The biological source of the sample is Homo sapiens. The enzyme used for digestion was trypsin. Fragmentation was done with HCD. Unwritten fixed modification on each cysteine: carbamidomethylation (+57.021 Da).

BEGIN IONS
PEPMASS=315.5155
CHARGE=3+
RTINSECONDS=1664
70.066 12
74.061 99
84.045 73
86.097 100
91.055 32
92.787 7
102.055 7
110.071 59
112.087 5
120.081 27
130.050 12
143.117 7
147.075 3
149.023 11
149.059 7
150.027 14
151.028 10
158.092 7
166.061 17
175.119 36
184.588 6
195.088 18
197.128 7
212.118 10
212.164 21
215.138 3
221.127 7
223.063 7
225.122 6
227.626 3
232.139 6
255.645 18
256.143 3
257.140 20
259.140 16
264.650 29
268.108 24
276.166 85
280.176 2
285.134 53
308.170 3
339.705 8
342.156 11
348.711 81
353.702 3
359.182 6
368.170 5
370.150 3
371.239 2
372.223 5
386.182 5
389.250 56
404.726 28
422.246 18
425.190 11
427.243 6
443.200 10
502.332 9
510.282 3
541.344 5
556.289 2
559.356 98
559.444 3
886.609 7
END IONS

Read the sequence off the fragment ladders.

The uncharged mass of the precursor at m/z 315.5155 (3+) is 943.525 Da.

y ions in order from the C-terminus, measured from water plus a proton (19.018):
y1 175.119: +156.101 = R
y2 276.166: +101.047 = T
y3 389.250: +113.084 = L/I
y4 502.332: +113.082 = L/I
y5 559.356: +57.024 = G
End of the y ladder to MH+: 385.18 = an unresolved gap

b series read N-terminus first; origin at a proton (1.007):
b(n) 386.182: +385.175 = an unresolved gap
b(n) 443.200: +57.018 = G
b(n) 556.289: +113.089 = L/I
MH+ less water exceeds the last b ion by 370.23, corresponding to an unresolved gap

So far the sequence reads [385.175]GLLTR, with masses in place of the unread parts. Any L could be I.

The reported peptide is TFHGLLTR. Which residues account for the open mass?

- TFH: calculated 385.175, observed 385.175
The whole peptide comes to 943.524 Da, against 943.525 measured.

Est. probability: 99%
Ions assigned: 74.061 -> a1 | 86.097 -> imm L/I | 110.071 -> imm H | 112.087 -> imm R-NH3 | 120.081 -> imm F | 158.092 -> y1-NH3 | 175.119 -> y1 | 184.588 -> b3-H2O^2 | 195.088 -> internal HG | 197.128 -> internal LT-H2O | 215.138 -> internal LT | 221.127 -> a2 | 257.140 -> internal FH-CO | 259.140 -> y2-NH3 | 276.166 -> y2 | 285.134 -> internal FH | 308.170 -> internal HGL | 339.705 -> y6-H2O^2 | 342.156 -> internal FHG | 348.711 -> y6^2 | 368.170 -> b3-H2O | 371.239 -> y3-H2O | 372.223 -> y3-NH3 | 386.182 -> b3 | 389.250 -> y3 | 422.246 -> y7^2 | 425.190 -> b4-H2O | 443.200 -> b4 | 502.332 -> y4 | 541.344 -> y5-H2O | 556.289 -> b5 | 559.356 -> y5